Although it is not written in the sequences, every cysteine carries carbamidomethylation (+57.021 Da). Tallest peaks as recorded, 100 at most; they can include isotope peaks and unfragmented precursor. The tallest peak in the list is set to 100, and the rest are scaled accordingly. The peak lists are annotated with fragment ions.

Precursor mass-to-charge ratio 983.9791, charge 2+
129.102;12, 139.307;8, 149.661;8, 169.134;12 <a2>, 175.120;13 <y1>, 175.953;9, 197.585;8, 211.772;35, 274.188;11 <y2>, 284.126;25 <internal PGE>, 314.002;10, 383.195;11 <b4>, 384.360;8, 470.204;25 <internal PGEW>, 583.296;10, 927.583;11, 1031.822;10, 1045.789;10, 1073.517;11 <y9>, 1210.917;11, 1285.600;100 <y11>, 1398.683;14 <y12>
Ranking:
  VPGEWLPDNEQVEAEVR, 90%
Mods: none
Bond coverage: 6 of 16
Observed mass: 1965.944 Da
Stretches of unproven order: V1-E4, P7-D8, N9-E15

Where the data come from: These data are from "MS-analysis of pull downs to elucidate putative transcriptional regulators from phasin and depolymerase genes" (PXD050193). The sample under study is from Cupriavidus necator H16. The sample: strain: Re2058/pCB113 (derived from H16); material: promoter pull-down eluate from crude protein extract; medium: mineral salts medium with canola oil and urea; treatment: promoter DNA pull-down. The digesting enzyme was trypsin. Instrument | Q Exactive HF. Fragment peaks have been charge-reduced to 1+ wherever their charge could be determined.